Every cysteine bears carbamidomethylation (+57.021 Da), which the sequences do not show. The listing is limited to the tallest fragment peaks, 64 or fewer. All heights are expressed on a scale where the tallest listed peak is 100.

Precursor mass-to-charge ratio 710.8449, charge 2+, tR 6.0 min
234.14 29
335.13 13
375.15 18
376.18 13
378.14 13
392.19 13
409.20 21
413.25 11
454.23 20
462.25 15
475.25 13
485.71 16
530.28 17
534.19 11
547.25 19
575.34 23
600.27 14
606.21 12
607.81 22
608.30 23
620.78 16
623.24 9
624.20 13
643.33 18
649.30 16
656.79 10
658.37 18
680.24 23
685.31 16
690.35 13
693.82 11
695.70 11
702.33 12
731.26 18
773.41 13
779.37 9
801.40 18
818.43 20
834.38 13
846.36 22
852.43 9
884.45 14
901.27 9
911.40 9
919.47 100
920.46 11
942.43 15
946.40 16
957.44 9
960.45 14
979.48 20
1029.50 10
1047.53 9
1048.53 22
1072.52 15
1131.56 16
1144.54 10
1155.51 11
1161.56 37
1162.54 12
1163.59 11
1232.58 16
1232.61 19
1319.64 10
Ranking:
1. TSANQTQDLIDSK (0.99)
Mods: none; From protein: Dynein axonemal heavy chain 1 (Dnah1, E9Q8T7); Position in protein: 2245-2257; Protein's organism: Mus musculus; Measured neutral mass: 1419.675 Da; Stretches of unproven order: S12-K13
Peak identities:
234.14 29 y2
335.13 13 ?
375.15 18 ?
376.18 13 ?
378.14 13 ?
392.19 13 ?
409.20 21 ?
413.25 11 ?
454.23 20 ?
462.25 15 y4
475.25 13 ?
485.71 16 ?
530.28 17 ?
534.19 11 ?
547.25 19 ?
575.34 23 y5
600.27 14 ?
606.21 12 ?
607.81 22 y11-H2O++
608.30 23 y11-NH3++
620.78 16 ?
623.24 9 ?
624.20 13 ?
643.33 18 ?
649.30 16 ?
656.79 10 ?
658.37 18 ?
680.24 23 ?
685.31 16 ?
690.35 13 y6
693.82 11 ?
695.70 11 ?
702.33 12 precursor-NH3++
731.26 18 ?
773.41 13 ?
779.37 9 ?
801.40 18 y7-NH3
818.43 20 y7
834.38 13 ?
846.36 22 b8
852.43 9 ?
884.45 14 ?
901.27 9 ?
911.40 9 ?
919.47 100 y8
920.46 11 ?
942.43 15 b9-NH3
946.40 16 ?
957.44 9 ?
960.45 14 ?
979.48 20 ?
1029.50 10 ?
1047.53 9 y9
1048.53 22 ?
1072.52 15 b10
1131.56 16 ?
1144.54 10 y10-NH3
1155.51 11 ?
1161.56 37 y10
1162.54 12 ?
1163.59 11 ?
1232.58 16 ?
1232.61 19 y11
1319.64 10 y12

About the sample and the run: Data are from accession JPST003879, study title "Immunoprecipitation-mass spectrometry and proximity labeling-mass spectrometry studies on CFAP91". The biological material was derived from Mus musculus. The sample: method: nanoLC-MS/MS, timsTOF Pro. The proteins had been digested by trypsin.